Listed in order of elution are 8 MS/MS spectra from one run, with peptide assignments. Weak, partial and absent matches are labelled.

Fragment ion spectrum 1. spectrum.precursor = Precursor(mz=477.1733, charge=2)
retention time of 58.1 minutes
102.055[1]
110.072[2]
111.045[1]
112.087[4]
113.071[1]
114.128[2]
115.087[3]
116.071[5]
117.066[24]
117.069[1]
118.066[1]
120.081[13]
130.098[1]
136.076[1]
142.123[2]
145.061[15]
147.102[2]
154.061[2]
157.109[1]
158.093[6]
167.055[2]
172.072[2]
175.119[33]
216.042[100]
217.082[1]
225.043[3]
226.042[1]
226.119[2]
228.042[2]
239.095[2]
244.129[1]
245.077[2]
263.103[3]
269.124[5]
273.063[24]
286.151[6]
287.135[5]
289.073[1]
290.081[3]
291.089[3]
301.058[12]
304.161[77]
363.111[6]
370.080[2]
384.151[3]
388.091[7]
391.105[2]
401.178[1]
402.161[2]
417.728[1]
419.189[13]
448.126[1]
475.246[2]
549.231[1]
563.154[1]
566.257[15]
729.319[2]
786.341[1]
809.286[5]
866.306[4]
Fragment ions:
m/z 175.12: y1 +R
m/z 304.16: y2 +E
m/z 419.19: y3 +D
m/z 566.26: y4 +F
m/z 809.29: y5 +Y[Phospho]
m/z 866.31: y6 +G
m/z 145.06: b2 +SG
m/z 388.09: b3 +Y[Phospho]
m/z 157.11: y1-H2O
m/z 158.09: y1-NH3
m/z 286.15: y2-H2O
m/z 287.14: y2-NH3
m/z 401.18: y3-H2O
m/z 402.16: y3-NH3
m/z 549.23: y4-NH3
m/z 370.08: b3-H2O
m/z 117.07: a2
m/z 217.08: int DE-CO
m/z 245.08: int DE
m/z 263.10: int FD
m/z 273.06: int GY[Phospho]-CO
m/z 301.06: int GY[Phospho]
m/z 363.11: int Y[Phospho]F-CO
m/z 391.11: int Y[Phospho]F
m/z 448.13: int GY[Phospho]F
m/z 563.15: int GY[Phospho]FD
m/z 102.06: imm(E)
m/z 112.09: imm(R-NH3)
m/z 120.08: imm(F)
m/z 136.08: imm(Y)
m/z 216.04: imm(Y(ph))
Possible peptides: {"SGY[Phospho]FDER": "secure"}
PTMs: phosphorylation on Y3
Mass error: -0.8 ppm
Intensity explained: 87%
Backbone bonds with an ion: 6 of 6
Protein match: Creatine kinase U-type, mitochondrial (Ckmt1, P30275)

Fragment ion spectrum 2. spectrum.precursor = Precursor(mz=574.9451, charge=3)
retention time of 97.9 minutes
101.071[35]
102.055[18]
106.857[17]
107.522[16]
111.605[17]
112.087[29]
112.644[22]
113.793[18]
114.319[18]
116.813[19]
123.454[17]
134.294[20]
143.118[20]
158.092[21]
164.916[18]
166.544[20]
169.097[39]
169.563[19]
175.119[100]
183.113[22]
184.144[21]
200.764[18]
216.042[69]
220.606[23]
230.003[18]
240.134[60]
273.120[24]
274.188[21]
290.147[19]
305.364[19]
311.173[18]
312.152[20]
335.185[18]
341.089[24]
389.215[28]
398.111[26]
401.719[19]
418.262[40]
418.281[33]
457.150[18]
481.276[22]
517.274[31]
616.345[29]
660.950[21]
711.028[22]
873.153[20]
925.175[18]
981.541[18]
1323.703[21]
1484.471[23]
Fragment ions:
m/z 175.12: y1 +R
m/z 290.15: y2 +D
m/z 389.22: y3 +V
m/z 517.27: y4 +Q
m/z 616.35: y5 +V
m/z 169.10: b2 +AP
m/z 240.13: b3 +A
m/z 311.17: b4 +A
m/z 481.28: b6 +IG
m/z 158.09: y1-NH3
m/z 273.12: y2-NH3
m/z 335.19: y6-H2O++
m/z 398.11: int GPY[Phospho]
m/z 101.07: imm(Q)
m/z 112.09: imm(R-NH3)
m/z 216.04: imm(Y(ph))
Possible peptides: {"APAAIGPY[Phospho]SQAVQVDR": "favoured", "APAAIGPYS[Phospho]QAVQVDR": "outside chance"}
The fragments leave the site open.
Protein match: 2-iminobutanoate/2-iminopropanoate deaminase (Rida, P52760)

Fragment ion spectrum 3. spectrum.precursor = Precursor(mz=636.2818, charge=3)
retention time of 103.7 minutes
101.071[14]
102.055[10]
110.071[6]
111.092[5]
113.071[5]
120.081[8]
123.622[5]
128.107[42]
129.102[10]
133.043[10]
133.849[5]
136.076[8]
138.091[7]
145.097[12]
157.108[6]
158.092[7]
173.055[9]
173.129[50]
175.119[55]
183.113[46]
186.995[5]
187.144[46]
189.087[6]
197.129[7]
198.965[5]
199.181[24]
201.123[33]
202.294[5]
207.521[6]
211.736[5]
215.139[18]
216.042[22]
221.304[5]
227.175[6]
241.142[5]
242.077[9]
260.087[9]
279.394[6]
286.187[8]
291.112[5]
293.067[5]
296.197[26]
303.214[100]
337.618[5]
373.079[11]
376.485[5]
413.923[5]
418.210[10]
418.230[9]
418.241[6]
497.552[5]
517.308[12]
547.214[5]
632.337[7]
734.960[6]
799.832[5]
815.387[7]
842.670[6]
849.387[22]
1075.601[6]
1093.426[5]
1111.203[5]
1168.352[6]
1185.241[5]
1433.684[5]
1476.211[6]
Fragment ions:
m/z 175.12: y1 +R
m/z 303.21: y2 +K
m/z 418.24: y3 +D
m/z 517.31: y4 +V
m/z 632.34: y5 +D
m/z 849.39: y7 +GC[Carbamidomethyl]
m/z 201.12: b2 +VT
m/z 157.11: y1-H2O
m/z 158.09: y1-NH3
m/z 286.19: y2-NH3
m/z 183.11: b2-H2O
m/z 296.20: b3-H2O
m/z 173.13: a2
m/z 173.06: int DG
m/z 187.14: int TL-CO
m/z 197.13: int TL-H2O
m/z 199.18: int LL-CO
m/z 215.14: int TL
m/z 227.18: int LL
m/z 242.08: int DGS-H2O
m/z 260.09: int DGS
m/z 373.08: int EY[Phospho]
m/z 102.06: imm(E)
m/z 133.04: imm(C(cam))
m/z 136.08: imm(Y)
m/z 216.04: imm(Y(ph))
Possible peptides: {"VTLLDGSEY[Phospho]GC[Carbamidomethyl]DVDKR": "favoured", "VTLLDGS[Phospho]EYGC[Carbamidomethyl]DVDKR": "outside chance"}
The fragments leave the site open.

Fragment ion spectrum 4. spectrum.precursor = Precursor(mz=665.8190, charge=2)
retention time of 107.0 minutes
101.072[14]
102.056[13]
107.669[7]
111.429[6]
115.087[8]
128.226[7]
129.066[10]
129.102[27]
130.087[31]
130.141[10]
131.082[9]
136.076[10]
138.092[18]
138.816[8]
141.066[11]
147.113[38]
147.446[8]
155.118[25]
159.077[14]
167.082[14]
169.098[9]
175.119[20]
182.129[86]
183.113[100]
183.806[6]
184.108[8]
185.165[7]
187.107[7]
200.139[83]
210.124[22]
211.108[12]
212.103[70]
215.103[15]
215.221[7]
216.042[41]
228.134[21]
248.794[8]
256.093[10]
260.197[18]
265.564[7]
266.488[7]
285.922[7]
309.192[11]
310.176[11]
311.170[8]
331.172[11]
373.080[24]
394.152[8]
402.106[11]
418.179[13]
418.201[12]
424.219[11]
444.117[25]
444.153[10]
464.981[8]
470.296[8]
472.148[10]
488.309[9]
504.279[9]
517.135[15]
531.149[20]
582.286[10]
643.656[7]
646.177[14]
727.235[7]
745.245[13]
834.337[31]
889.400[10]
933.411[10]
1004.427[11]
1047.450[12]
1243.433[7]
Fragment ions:
m/z 147.11: y1 +K
m/z 260.20: y2 +I
m/z 488.31: y4 +EV
m/z 889.40: y7 +SAY[Phospho]
m/z 1004.43: y8 +D
m/z 228.13: b2 +QV
m/z 129.10: y1-H2O
m/z 130.09: y1-NH3
m/z 470.30: y4-H2O
m/z 210.12: b2-H2O
m/z 211.11: b2-NH3
m/z 309.19: b3-H2O
m/z 310.18: b3-NH3
m/z 424.22: b4-H2O
m/z 582.29: b6-H2O
m/z 101.07: a1
m/z 200.14: a2
m/z 402.11: int SAY[Phospho]
m/z 444.12: int AY[Phospho]E
m/z 472.15: int Y[Phospho]EV
m/z 517.14: int DSAY[Phospho]
m/z 531.15: int SAY[Phospho]E
m/z 102.06: imm(E)
m/z 136.08: imm(Y)
m/z 216.04: imm(Y(ph))
Possible peptides: {"QVVDSAY[Phospho]EVIK": "favoured", "QVVDS[Phospho]AYEVIK": "outside chance"}
The fragments leave the site open.
Protein match: L-lactate dehydrogenase A chain (Ldha, P06151)

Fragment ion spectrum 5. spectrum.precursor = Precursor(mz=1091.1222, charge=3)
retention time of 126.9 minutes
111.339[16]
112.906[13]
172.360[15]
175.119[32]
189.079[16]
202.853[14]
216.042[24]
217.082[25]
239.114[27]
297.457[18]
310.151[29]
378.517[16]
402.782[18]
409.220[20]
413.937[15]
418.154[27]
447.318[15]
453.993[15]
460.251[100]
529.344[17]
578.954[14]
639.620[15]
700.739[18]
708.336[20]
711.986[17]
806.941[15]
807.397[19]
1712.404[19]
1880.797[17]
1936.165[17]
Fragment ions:
m/z 175.12: y1 +R
m/z 460.25: y4 +PST
m/z 708.34: y6 +TM[Oxidation]
m/z 239.11: b2 +TH
m/z 310.15: b3 +A
m/z 409.22: b4 +V
m/z 807.40: y7-CH4SO
m/z 216.04: imm(Y(ph))
Possible peptides: {"THAVSVSETDDY[Phospho]AEIIDEEDTYTM[Oxidation]PSTR": "outside chance", "THAVSVS[Phospho]ETDDYAEIIDEEDTYTM[Oxidation]PSTR": "outside chance", "THAVSVSETDDYAEIIDEEDTY[Phospho]TM[Oxidation]PSTR": "outside chance", "THAVSVSETDDYAEIIDEEDT[Phospho]YTM[Oxidation]PSTR": "outside chance"}
The fragments leave the site open.

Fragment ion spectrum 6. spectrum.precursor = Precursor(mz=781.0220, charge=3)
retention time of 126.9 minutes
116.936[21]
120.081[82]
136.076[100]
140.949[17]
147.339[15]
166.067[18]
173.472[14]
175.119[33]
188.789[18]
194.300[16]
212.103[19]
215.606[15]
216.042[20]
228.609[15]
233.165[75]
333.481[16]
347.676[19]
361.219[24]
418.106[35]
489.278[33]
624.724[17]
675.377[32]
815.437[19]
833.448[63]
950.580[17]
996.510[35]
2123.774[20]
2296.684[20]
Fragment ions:
m/z 175.12: y1 +R
m/z 361.22: y3 +SV
m/z 489.28: y4 +Q
m/z 675.38: y6 +SV
m/z 833.45: y8 +GT
m/z 996.51: y9 +Y
m/z 815.44: y8-H2O
m/z 233.17: a2
m/z 120.08: imm(F)
m/z 136.08: imm(Y)
m/z 216.04: imm(Y(ph))
Possible peptides: {"FIEAGQY[Phospho]NDNLYGTSVQSVR": "probable"}
PTMs: phosphorylation on Y7
Mass error: +0.8 ppm
Intensity explained: 62%
Backbone bonds with an ion: 6 of 19
Protein match: Disks large homolog 2 (Dlg2, Q91XM9)

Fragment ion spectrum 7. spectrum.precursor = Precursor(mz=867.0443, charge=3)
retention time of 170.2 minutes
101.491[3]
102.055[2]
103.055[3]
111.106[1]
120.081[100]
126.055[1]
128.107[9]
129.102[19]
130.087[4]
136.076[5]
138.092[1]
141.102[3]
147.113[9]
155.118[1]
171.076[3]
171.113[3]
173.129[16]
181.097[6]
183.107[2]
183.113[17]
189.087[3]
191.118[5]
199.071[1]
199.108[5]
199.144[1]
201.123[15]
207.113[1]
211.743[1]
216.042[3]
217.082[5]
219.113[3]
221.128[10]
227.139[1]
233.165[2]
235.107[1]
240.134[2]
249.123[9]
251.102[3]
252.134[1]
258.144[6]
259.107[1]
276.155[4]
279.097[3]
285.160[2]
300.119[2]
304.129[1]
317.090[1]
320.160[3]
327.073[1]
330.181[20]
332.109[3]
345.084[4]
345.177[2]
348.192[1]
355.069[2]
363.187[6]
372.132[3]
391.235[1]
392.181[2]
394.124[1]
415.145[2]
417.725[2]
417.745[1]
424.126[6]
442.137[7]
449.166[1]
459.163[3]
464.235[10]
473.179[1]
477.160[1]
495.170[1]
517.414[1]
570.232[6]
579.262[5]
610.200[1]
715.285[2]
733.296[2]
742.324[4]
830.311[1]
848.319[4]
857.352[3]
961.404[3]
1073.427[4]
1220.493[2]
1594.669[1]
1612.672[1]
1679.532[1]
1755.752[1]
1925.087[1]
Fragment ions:
m/z 147.11: y1 +K
m/z 276.16: y2 +E
m/z 363.19: y3 +S
m/z 464.24: y4 +T
m/z 579.26: y5 +D
m/z 742.32: y6 +Y
m/z 857.35: y7 +D
m/z 1073.43: y9 +SE
m/z 1220.49: y10 +F
m/z 201.12: b2 +VT
m/z 348.19: b3 +F
m/z 129.10: y1-H2O
m/z 130.09: y1-NH3
m/z 258.14: y2-H2O
m/z 345.18: y3-H2O
m/z 183.11: b2-H2O
m/z 330.18: b3-H2O
m/z 173.13: a2
m/z 171.08: int TS-H2O
m/z 171.11: int PT-CO
m/z 181.10: int PT-H2O
m/z 189.09: int TS
m/z 191.12: int FA-CO
m/z 199.07: int SE-H2O
m/z 199.11: int PT
m/z 207.11: int FS-CO
m/z 217.08: int SE
m/z 219.11: int FA
m/z 221.13: int TF-CO
m/z 235.11: int FS
m/z 249.12: int TF
m/z 251.10: int DY-CO
m/z 279.10: int DY
m/z 320.16: int TFA
m/z 332.11: int SED
m/z 372.13: int KY[Phospho]
m/z 394.12: int DYD
m/z 495.17: int SEDY
m/z 733.30: int PTYKY[Phospho]
m/z 848.32: int PTYKY[Phospho]D
m/z 102.06: imm(E)
m/z 120.08: imm(F)
m/z 136.08: imm(Y)
m/z 216.04: imm(Y(ph))
Possible peptides: {"VTFAPTYKY[Phospho]DLFSEDYDTSEK": "uncertain", "VTFAPTY[Phospho]KYDLFSEDYDTSEK": "outside chance"}
The fragments leave the site open.
Protein match: Synaptojanin-1 (Synj1, Q8CHC4)

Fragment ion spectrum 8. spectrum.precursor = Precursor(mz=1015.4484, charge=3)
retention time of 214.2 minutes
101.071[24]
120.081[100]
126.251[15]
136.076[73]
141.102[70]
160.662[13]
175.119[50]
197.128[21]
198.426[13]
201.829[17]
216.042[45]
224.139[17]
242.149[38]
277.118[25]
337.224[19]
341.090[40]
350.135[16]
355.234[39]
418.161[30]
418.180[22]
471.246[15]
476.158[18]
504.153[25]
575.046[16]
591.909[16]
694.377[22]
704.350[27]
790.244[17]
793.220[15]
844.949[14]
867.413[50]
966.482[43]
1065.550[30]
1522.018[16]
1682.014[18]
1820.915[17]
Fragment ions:
m/z 175.12: y1 +R
m/z 704.35: y5
m/z 867.41: y6 +Y
m/z 966.48: y7 +V
m/z 1065.55: y8 +V
m/z 242.15: b2 +QL
m/z 355.23: b3 +I
m/z 224.14: b2-H2O
m/z 337.22: b3-H2O
m/z 694.38: b6-H2O
m/z 101.07: a1
m/z 277.12: int FE
m/z 350.14: int SDF
m/z 471.25: int IIED
m/z 504.15: int PYY[Phospho]
m/z 790.24: int PYY[Phospho]GND
m/z 120.08: imm(F)
m/z 136.08: imm(Y)
m/z 216.04: imm(Y(ph))
Possible peptides: {"QLIIEDPYY[Phospho]GNDSDFEVVYQQC[Carbamidomethyl]LR": "uncertain", "QLIIEDPY[Phospho]YGNDSDFEVVYQQC[Carbamidomethyl]LR": "uncertain", "QLIIEDPYYGNDS[Phospho]DFEVVYQQC[Carbamidomethyl]LR": "outside chance"}
The fragments leave the site open.
Protein match: Low molecular weight phosphotyrosine protein phosphatase (Acp1, Q9D358)

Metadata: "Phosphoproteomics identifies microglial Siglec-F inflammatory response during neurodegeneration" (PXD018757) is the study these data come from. Taxonomy: Mus musculus. Sample details: method: TMT labelled, phosphopeptide enrichment, LC-MS/MS; extract: phosphotyrosine enrichment. enzyme=trypsin. Fragmented using HCD.